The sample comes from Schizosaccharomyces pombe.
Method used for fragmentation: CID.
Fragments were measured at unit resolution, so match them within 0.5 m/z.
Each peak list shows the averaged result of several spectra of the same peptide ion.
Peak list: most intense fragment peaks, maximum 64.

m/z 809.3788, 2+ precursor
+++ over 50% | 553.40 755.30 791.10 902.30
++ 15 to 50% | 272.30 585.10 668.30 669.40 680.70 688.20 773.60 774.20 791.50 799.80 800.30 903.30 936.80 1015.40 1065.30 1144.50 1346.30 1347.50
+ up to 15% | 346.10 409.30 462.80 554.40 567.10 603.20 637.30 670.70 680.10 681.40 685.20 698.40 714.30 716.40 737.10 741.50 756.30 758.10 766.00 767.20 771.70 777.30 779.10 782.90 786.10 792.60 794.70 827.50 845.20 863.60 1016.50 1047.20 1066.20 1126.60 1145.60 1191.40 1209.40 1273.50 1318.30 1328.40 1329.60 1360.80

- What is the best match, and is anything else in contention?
  SGLSEELFSDGSHPR
Assignment confidence: very high

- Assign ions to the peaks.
  y(2)+ at 272.30, y(3)+ at 409.30, y(5)+ at 553.40, y(5)+ iso1 at 554.40, b(6)-H2O+ at 585.10, b(6)+ at 603.20, y(11)++ at 637.30, y(6)+ at 668.30, y(12)++ at 680.70, b(7)-H2O+ at 698.40, b(7)+ at 716.40, y(7)+ at 755.30, y(7)+ iso1 at 756.30, y(14)++ at 766.00, precursor-H2O++ at 800.30, b(8)-H2O+ at 845.20, b(8)+ at 863.60, y(8)+ at 902.30, y(8)+ iso1 at 903.30, y(9)+ at 1015.40, y(9)+ iso1 at 1016.50, b(10)+ at 1065.30, b(10)+ iso1 at 1066.20, y(10)-H2O+ at 1126.60, y(10)+ at 1144.50, y(10)+ iso1 at 1145.60, b(12)-H2O+ at 1191.40, b(12)+ at 1209.40, y(11)+ at 1273.50, b(13)-H2O+ at 1328.40, b(13)-H2O+ iso1 at 1329.60, b(13)+ at 1346.30, b(13)+ iso1 at 1347.50